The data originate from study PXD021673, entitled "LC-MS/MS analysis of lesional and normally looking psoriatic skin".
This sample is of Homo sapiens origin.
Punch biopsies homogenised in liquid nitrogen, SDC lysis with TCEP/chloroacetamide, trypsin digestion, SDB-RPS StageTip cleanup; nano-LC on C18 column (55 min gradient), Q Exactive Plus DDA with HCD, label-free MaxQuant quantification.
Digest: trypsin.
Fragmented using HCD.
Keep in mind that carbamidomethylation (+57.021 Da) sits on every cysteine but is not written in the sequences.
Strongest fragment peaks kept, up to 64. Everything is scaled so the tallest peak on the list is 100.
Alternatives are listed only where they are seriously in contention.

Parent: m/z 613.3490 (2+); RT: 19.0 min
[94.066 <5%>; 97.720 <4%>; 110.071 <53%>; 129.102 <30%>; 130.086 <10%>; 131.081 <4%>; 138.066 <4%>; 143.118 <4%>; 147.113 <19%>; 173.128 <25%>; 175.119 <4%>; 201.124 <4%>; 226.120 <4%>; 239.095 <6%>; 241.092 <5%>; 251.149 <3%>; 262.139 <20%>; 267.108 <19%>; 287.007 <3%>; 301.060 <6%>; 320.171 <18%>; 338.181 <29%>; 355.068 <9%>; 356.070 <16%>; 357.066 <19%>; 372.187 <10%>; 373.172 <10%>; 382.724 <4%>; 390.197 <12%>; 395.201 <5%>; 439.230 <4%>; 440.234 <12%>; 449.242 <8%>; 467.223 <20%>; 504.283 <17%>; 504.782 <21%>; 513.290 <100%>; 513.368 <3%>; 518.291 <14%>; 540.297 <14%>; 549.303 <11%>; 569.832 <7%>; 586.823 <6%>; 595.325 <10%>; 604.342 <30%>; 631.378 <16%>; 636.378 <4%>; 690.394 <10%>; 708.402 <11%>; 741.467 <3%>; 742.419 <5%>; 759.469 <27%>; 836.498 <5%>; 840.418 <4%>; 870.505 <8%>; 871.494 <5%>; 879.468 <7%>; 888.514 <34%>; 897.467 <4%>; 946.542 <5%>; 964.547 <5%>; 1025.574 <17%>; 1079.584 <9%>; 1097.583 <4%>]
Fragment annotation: 110.07 Imm-H; 129.10 y1-H2O; 130.09 y1-NH3; 147.11 y1; 173.13 a2; 201.12 b2; 251.15 int. LH; 262.14 y2; 267.11 int. HE; 320.17 b3-H2O; 338.18 b3; 372.19 y3-H2O; 373.17 y3-NH3; 390.20 y3; 395.20 int. HEK; 439.23 a4; 467.22 b4; 504.28 y8-H2O++; 504.78 y8-NH3++; 513.29 y8++; 518.29 y4; 540.30 b9++; 569.83 y9++; 595.33 b5; 604.34 p-H2O++; 631.38 y5; 690.39 b6-H2O; 708.40 b6; 741.47 y6-H2O; 759.47 y6; 836.50 b7; 870.51 y7-H2O; 871.49 y7-NH3; 888.51 y7; 946.54 b8-H2O; 964.55 b8; 1025.57 y8; 1079.58 b9
Best hit: SLHEKLKQDK 0.99
Chemical formula: C53H92N16O17
Calculated mass: 1224.6826 Da
Bonds covered: 9 of 9
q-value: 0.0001
Protein: Periostin (POSTN, Q15063)
Residues: 498-507
Precursor neutral mass: 1224.683 Da